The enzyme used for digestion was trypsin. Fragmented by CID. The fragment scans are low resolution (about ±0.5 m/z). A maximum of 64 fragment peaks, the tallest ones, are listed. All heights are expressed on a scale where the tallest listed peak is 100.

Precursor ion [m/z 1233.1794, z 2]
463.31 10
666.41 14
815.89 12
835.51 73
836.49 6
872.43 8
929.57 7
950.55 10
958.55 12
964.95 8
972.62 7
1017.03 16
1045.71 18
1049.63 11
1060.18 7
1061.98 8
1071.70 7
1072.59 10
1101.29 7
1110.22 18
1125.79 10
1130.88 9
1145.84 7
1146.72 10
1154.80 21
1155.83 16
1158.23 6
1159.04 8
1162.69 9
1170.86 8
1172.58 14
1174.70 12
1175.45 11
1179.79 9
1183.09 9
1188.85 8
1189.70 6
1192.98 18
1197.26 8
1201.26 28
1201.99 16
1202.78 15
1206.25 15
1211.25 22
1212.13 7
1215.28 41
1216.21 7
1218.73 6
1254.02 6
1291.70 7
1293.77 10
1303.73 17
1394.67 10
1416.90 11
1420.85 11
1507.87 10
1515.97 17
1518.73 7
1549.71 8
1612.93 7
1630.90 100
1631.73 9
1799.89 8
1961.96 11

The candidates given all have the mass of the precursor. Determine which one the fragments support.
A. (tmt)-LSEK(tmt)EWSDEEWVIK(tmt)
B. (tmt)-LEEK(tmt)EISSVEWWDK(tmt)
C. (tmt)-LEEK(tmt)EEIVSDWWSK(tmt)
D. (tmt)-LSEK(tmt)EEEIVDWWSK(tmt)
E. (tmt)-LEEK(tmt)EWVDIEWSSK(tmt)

Choose D, (tmt)-LSEK(tmt)EEEIVDWWSK(tmt).

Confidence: 99%
Fragment assignments: b10 1630.90, y4 835.51, b5 1045.71, b9 1515.97, b7 1303.73, b6 1174.70, y9 1420.85, y6 1049.63, b8 1416.90, y2 463.31, y5 950.55, a6 1146.72, b10 M+1 1631.73, y7 1162.69, y13 2+ 1061.98, y10 1549.71, b10-H2O 1612.93, y8 1291.70, y4 M+1 836.49